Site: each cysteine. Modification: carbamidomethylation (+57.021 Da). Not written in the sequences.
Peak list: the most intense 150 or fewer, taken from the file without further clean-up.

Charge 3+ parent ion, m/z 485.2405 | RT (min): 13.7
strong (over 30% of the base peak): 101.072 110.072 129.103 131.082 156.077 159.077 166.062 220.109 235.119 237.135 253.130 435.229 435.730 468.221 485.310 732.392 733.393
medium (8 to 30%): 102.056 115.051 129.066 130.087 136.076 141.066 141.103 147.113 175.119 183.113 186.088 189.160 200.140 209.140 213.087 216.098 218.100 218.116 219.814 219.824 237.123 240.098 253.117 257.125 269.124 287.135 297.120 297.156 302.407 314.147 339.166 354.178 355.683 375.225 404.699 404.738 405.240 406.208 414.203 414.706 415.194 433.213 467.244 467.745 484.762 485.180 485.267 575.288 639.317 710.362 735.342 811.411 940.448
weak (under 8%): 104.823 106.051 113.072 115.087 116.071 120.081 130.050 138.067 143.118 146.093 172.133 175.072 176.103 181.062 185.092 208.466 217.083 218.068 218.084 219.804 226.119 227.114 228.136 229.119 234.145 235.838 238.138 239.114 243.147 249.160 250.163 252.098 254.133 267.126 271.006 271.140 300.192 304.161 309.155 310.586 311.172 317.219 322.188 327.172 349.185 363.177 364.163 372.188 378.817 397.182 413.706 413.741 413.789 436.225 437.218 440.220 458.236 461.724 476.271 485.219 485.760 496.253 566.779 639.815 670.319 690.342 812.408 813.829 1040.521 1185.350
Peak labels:
y1 156.077
y2 253.130
y4 468.221
y5 710.362
y5++ 355.683
y6 811.411
y6++ 406.208
y7 940.448
b2 159.077
b3 287.135
b4 415.194
y1-H2O 138.067
y2-H2O 235.119
y3-H2O 363.177
y3-NH3 364.163
y7-H2O++ 461.724
y9-H2O++ 575.288
y10-H2O++ 639.317
b2-H2O 141.066
b3-H2O 269.124
b4-H2O 397.182
b5-H2O 496.253
a2 131.082
int. GQQ 314.147
int. K[+114.0429]SQ 458.236
immonium Q 101.072
immonium E 102.056
immonium H 110.072
y2 iso1 254.133
y10-H2O++ iso1 639.815
y6 iso1 812.408
Best candidate: TGQQVETK[+114.0429]SQPH [secure, 99%]
Modifications: a diglycine remnant of ubiquitin on K8; Bonds covered: 9 of 11; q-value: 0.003; Species: Homo sapiens; Measured neutral mass: 1452.700 Da

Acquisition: The biological material was derived from Homo sapiens. Sample conditions: strain: U2OS; material: cells; treatment: MG132 (proteasome inhibitor); dose: 10 µM; time: 4 h; medium: DMEM with 10% fetal bovine serum; extract: diGly (K-ε-GG) antibody enrichment; fraction: pool P2. enzyme=trypsin. Setup: Q Exactive, HCD.